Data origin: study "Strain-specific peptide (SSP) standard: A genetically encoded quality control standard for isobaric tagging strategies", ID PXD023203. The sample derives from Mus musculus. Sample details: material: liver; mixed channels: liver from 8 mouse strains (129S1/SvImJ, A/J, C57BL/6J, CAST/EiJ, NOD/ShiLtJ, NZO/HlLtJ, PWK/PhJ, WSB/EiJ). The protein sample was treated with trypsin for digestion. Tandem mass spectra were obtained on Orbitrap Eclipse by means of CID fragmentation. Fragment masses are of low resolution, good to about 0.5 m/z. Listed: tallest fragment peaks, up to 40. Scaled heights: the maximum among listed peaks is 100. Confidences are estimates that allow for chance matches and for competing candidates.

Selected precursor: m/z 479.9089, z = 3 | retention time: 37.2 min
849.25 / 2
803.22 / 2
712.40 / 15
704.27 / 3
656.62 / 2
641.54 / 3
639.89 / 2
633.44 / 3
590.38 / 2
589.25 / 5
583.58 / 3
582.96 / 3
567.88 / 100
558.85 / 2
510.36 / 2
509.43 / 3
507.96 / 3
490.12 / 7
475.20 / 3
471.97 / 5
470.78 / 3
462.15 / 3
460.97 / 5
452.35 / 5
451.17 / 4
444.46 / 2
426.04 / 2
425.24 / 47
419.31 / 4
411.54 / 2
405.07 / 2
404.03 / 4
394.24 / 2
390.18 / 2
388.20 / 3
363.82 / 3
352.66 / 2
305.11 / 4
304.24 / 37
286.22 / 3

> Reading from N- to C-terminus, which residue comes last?
Arginine (R)

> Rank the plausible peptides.
(+304.21)-FMEHVADER
Confidence: 0.99

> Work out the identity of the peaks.
b7++ at 567.88; b4++ at 425.24; y2 at 304.24; b3 at 712.40; y4 at 490.12; y5 at 589.25; b1 at 452.35; y6++ at 363.82; y5 isotope at 590.38

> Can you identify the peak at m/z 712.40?
The peak at m/z 712.40 belongs to b3, i.e. the first 3 residues (FME), charge 1+.